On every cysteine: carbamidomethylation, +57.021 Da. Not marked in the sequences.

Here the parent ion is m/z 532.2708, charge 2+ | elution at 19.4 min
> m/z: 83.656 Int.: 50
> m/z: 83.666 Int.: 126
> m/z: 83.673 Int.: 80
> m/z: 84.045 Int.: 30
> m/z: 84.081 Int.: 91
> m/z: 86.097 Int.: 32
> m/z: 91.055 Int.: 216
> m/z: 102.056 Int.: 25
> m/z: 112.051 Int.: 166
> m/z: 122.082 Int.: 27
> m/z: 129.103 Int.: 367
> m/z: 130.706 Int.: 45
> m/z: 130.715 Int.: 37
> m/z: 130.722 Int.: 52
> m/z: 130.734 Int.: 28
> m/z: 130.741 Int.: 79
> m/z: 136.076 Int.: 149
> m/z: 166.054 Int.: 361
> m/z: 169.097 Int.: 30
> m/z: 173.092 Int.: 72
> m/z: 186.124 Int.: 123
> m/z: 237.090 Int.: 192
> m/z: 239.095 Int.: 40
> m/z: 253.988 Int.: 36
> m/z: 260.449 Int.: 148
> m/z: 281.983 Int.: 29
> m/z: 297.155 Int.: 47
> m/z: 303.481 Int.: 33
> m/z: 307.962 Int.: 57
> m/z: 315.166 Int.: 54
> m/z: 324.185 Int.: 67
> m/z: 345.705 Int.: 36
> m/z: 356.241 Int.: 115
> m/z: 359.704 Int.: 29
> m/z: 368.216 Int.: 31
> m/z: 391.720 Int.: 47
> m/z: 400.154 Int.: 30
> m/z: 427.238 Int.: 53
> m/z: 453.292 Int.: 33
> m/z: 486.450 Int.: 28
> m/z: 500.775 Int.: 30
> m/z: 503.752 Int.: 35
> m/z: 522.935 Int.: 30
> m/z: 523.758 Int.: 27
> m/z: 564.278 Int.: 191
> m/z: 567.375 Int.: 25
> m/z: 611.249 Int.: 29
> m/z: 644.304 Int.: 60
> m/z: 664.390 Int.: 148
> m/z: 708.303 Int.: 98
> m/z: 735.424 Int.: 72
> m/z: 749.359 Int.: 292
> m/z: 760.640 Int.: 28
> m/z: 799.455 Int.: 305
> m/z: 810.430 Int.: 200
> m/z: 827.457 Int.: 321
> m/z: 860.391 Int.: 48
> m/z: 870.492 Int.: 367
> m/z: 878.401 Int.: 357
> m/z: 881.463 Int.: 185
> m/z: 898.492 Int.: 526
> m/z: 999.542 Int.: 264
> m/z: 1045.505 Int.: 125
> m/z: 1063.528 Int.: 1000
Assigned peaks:
- imm(K-17), 84.081
- y1-64, 102.056
- imm(Y), 136.076
- y1, 166.054
- y2-64, 173.092
- y2, 237.090
- b6-17^2, 324.185
- b3, 356.241
- y3, 400.154
- b4, 453.292
- precursor-17^2, 523.758
- y5, 611.249
- y6-64, 644.304
- b6, 664.390
- y6, 708.303
- a7, 799.455
- b7-17, 810.430
- b7, 827.457
- a8, 870.492
- b8-17, 881.463
- b8, 898.492
First choice: RKAPPNYAM[Oxidation]
Estimated confidence: 0.99
Monoisotopic mass: 1062.5280 Da | Error: -0.9 ppm | Bonds covered: 5 of 8 | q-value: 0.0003 | Taxon: Homo sapiens | Measured neutral mass: 1062.527 Da | Residues the ladder does not order: R1-A3, P5-N6

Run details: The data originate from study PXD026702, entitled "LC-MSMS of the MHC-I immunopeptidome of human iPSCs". The sample comes from Homo sapiens. No protease digestion was performed before the peptides were measured. Instrument: Q Exactive HF.